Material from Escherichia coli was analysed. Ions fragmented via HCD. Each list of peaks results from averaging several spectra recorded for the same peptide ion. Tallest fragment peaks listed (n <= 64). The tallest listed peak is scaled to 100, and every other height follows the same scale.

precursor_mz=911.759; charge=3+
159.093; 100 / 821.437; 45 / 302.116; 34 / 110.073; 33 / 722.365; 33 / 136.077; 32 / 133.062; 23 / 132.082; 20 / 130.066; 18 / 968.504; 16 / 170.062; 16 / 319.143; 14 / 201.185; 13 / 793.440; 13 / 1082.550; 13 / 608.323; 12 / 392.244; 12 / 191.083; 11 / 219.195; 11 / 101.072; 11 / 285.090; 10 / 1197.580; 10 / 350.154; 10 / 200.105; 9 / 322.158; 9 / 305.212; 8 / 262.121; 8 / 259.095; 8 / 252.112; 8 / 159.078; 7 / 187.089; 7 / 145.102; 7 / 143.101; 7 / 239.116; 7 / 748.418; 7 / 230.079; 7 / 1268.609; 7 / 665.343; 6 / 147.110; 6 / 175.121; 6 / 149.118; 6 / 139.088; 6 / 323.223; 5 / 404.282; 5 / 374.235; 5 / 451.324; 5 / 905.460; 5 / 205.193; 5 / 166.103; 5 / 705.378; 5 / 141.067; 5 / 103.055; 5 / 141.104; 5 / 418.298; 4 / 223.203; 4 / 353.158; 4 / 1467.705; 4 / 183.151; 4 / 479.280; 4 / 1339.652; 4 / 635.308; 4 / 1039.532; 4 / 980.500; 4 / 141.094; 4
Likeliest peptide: [iTRAQ8plex]-SSEGGVFNN[Deamidated]AAQVWNHTFYWN - 95% or [iTRAQ8plex]-SSEGGVFN[Deamidated]NAAQVWNHTFYWN - 5%
Mods: an iTRAQ 8-plex tag on the N-terminus and deamidation on N9
Monoisotopic mass: 2732.2562 Da
Matched intensity: 66%
Bond coverage: 14 of 20
Taxon: Escherichia coli
Fragment ions for the leading candidate:
- immonium Q, 101.072
- immonium H, 110.073
- y(1), 133.062
- immonium Y, 136.077
- immonium W, 159.093
- internal AQ, 200.105
- internal NN[Deamidated], 230.079
- internal HT, 239.116
- internal NH, 252.112
- internal FN, 262.121
- y(2)-NH3, 302.116
- intact tag, 305.212
- y(2), 319.143
- internal YW-CO, 322.158
- internal YW, 350.154
- internal NHT, 353.158
- b(1), 392.244
- b(2), 479.280
- b(3), 608.323
- b(4), 665.343
- b(5), 722.365
- a(6), 793.440
- b(6), 821.437
- b(7), 968.504
- b(8), 1082.550
- b(9), 1197.580
- b(10), 1268.609
- b(11), 1339.652
- b(12), 1467.705